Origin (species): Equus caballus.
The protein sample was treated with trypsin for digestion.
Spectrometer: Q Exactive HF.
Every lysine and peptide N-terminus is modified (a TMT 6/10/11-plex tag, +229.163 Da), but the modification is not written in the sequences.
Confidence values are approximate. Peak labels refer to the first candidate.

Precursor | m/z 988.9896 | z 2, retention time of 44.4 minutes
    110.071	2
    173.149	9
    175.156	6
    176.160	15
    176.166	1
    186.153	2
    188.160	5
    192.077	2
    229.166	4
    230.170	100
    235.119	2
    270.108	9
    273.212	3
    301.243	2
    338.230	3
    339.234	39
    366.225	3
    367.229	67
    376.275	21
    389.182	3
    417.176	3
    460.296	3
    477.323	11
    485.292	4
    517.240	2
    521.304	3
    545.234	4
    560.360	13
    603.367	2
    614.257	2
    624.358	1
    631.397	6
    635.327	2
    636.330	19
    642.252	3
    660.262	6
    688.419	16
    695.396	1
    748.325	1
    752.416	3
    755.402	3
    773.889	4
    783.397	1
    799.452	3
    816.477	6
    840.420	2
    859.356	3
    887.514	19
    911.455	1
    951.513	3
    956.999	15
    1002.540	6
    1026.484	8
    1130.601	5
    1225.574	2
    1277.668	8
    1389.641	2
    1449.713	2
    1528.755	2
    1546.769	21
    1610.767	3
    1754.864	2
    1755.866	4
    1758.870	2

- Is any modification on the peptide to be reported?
  Yes, it bears oxidation on M13.

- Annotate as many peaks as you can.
  376.275 -> y1+ +K, 477.323 -> y2+ +T, 624.358 -> y3+ +M[+15.9949], 695.396 -> y4+ +A, 752.416 -> y5+ +G, 951.513 -> y7+ +AQ, 1610.767 -> y14+, 367.229 -> b1+ +H, 521.304 -> b3+ +PG, 636.330 -> b4+ +D, 783.397 -> b5+ +F, 840.420 -> b6+ +G, 911.455 -> b7+ +A, 1026.484 -> b8+ +D, 1225.574 -> b10+ +AQ, 460.296 -> y2-NH3+, 560.360 -> y3-CH4SO+, 631.397 -> y4-CH4SO+, 688.419 -> y5-CH4SO+, 816.477 -> y6-CH4SO+, 887.514 -> y7-CH4SO+, 1002.540 -> y8-CH4SO+, 1130.601 -> y10-CH4SO+, 1277.668 -> y11-CH4SO+, 1449.713 -> y13-CH4SO+, 1546.769 -> y14-CH4SO+, 339.234 -> a1+, 755.402 -> a5+, 956.999 -> parent-CH4SO++, 270.108 -> int PGD, 417.176 -> int PGDF, 545.234 -> int PGDFGA, 110.071 -> imm(H), 230.170 -> whole tag

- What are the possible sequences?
  HPGDFGADAQGAM[+15.9949]TK, very high, 99%

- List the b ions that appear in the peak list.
  b1, b3, b4, b5, b6, b7, b8 and b10.

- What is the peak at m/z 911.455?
  The ion observed at m/z 911.455 is b7+. It represents the first 7 residues (HPGDFGA), charge 1+.